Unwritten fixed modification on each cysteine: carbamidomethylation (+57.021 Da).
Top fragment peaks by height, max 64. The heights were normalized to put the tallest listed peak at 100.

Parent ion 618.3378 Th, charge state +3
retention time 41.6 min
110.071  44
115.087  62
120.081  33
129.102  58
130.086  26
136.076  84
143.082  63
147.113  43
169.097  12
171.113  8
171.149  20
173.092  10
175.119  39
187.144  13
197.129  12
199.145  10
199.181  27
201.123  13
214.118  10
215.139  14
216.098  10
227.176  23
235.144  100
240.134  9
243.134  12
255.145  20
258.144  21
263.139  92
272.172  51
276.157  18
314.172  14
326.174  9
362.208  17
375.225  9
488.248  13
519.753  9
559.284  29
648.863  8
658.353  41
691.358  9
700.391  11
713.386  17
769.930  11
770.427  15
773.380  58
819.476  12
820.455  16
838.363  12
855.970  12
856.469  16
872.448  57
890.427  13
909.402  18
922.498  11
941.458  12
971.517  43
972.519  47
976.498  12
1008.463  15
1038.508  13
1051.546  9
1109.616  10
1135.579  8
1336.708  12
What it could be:
1) AAATLETERPLPVEVEK: confident, 99%
Calculated monoisotopic mass: 1851.9942 Da; Precursor error: -1.4 ppm; Explained intensity: 30%; Bond coverage: 10 of 16; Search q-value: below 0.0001; Residues whose order the peaks leave open: E8-L11, P12-E14
Peak labels:
110.071  44 "n/a"
115.087  62 "a2"
120.081  33 "n/a"
129.102  58 "y1-H2O"
130.086  26 "y1-NH3"
136.076  84 "n/a"
143.082  63 "b2"
147.113  43 "y1"
169.097  12 "n/a"
171.113  8 "n/a"
171.149  20 "n/a"
173.092  10 "n/a"
175.119  39 "n/a"
187.144  13 "n/a"
197.129  12 "n/a"
199.145  10 "n/a"
199.181  27 "n/a"
201.123  13 "n/a"
214.118  10 "b3"
215.139  14 "n/a"
216.098  10 "n/a"
227.176  23 "n/a"
235.144  100 "n/a"
240.134  9 "n/a"
243.134  12 "n/a"
255.145  20 "n/a"
258.144  21 "y2-H2O"
263.139  92 "n/a"
272.172  51 "n/a"
276.157  18 "y2"
314.172  14 "n/a"
326.174  9 "internal PVE"
362.208  17 "n/a"
375.225  9 "y3"
488.248  13 "n/a"
519.753  9 "n/a"
559.284  29 "n/a"
648.863  8 "y11++"
658.353  41 "b7"
691.358  9 "n/a"
700.391  11 "y6"
713.386  17 "y12++"
769.930  11 "y13++"
770.427  15 "y13++ 13C"
773.380  58 "n/a"
819.476  12 "n/a"
820.455  16 "y14++"
838.363  12 "n/a"
855.970  12 "y15++"
856.469  16 "y15++ 13C"
872.448  57 "n/a"
890.427  13 "n/a"
909.402  18 "n/a"
922.498  11 "n/a"
941.458  12 "n/a"
971.517  43 "n/a"
972.519  47 "n/a"
976.498  12 "n/a"
1008.463  15 "n/a"
1038.508  13 "n/a"
1051.546  9 "n/a"
1109.616  10 "n/a"
1135.579  8 "n/a"
1336.708  12 "n/a"
Probably co-isolated: VYVVDVASEPR (2+, m/z 617.33): 175.119 is y1; 263.139 is b2; 272.172 is y2; 362.208 is b3; 488.248 is y4; 559.284 is y5; 773.380 is y7; 872.448 is y8; 971.517 is y9

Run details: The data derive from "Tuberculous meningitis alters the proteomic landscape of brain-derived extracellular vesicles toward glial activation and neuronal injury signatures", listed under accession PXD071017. Species sampled: Oryctolagus cuniculus. Recorded for this sample: material: brain-derived extracellular vesicles. Digestion protease: trypsin. Instrument = Orbitrap Exploris 240.